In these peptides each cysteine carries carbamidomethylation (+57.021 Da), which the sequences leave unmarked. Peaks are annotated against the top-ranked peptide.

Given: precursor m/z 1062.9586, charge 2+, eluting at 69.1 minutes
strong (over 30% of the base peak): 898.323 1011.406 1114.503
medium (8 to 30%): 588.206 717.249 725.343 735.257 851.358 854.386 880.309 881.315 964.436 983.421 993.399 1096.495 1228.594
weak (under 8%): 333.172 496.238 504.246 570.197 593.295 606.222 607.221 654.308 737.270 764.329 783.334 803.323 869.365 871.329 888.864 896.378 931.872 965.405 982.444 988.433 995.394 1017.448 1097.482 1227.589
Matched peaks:
y3 333.172
y4 496.238
b6-18 588.206
b6 606.222
y6 654.308
b7-18 717.249
y7 725.343
b7 735.257
y8 854.386
b8-18 880.309
b8-18 M+1 881.315
b8 898.323
b9-18 993.399
b9 1011.406
y9 1017.448
y10-18 1096.495
y10-17 1097.482
y10 1114.503
y11 1227.589
Hits: {"DGSCSVEYIPYEAGTYSLN": "99%"}
PTMs: only the fixed ones
Formula: C92H133N21O35S
Theoretical neutral mass: 2123.8994 Da
Bond coverage: 10 of 18
Taxon: Homo sapiens
Neutral mass: 2123.903 Da
Stretches of unproven order: D1-V6, G14-T15, S17-N19

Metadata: Source species: Homo sapiens. Recorded for this sample: material: esophagogastric junction tissue. Peptides were produced with trypsin as the protease. Mass spectrometer: autoflex.